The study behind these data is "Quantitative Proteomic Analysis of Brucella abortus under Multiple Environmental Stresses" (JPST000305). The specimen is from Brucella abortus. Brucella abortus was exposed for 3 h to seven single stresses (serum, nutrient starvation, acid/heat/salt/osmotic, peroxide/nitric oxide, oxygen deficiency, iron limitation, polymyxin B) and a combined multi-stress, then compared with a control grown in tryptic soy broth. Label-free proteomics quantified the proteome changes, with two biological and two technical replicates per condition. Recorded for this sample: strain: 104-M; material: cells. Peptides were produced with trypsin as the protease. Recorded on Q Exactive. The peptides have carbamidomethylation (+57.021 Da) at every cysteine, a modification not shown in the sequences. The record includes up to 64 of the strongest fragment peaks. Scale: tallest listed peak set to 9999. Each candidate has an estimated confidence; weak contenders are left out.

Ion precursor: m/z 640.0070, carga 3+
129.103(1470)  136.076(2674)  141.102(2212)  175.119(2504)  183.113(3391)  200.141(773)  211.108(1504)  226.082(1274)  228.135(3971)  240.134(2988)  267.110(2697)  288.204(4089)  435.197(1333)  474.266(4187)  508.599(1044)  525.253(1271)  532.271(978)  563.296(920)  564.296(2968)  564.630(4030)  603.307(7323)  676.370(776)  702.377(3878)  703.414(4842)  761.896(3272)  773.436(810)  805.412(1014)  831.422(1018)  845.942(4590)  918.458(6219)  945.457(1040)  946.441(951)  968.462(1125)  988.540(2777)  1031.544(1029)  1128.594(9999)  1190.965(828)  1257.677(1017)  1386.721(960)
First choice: INPAHEKPLSEVEGEIR
Chance of being right: 99%
Modifications: none | Error: +1.9 ppm | Intensity explained: 66% | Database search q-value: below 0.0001 | Source protein: Parvulin-like PPIase (BruAb1_1145, Q57D00) | Location: 355-371 | Measured neutral mass: 1916.999 Da
Assignments:
y1: 175.119
a2: 200.141
b2-NH3: 211.108
b2: 228.135
internal HE: 267.110
y2: 288.204
internal PAHE: 435.197
y4: 474.266
internal PAHEK: 563.296
y15+++: 564.296
y15+++ isotope: 564.630
y5: 603.307
y6: 702.377
y13++: 761.896
y7: 831.422
y15++: 845.942
y8: 918.458
y9: 1031.544
y10: 1128.594